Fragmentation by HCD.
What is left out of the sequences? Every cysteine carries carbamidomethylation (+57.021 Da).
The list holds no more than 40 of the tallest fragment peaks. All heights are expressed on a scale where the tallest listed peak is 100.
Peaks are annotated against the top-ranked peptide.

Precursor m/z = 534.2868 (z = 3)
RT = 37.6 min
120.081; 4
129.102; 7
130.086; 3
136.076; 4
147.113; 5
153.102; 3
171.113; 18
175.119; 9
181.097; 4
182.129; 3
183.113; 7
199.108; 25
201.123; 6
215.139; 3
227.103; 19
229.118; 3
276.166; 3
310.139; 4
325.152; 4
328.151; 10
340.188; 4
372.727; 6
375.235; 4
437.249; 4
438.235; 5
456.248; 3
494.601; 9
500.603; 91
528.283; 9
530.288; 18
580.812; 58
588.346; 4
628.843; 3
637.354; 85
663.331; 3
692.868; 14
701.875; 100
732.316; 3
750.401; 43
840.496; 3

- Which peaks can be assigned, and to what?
  y5 = 588.346, y6++ +R = 372.727, y7++ +E = 437.249, y8++ +W = 530.288, y9++ +T = 580.812, y10++ +L = 637.354, y11++ +E = 701.875, y12++ +P = 750.401, y12+++ = 500.603, b2 +TP = 199.108, b3 +E = 328.151, y2-NH3 = 229.118, y10-NH3++ = 628.843, y11-H2O++ = 692.868, b2-H2O = 181.097, b3-H2O = 310.139, a2 = 171.113, parent-H2O+++ = 528.283, internal-LT = 215.139, internal-PE = 227.103, internal-PEL = 340.188

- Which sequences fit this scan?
  TPELTWERVRSQV (confidence 99%)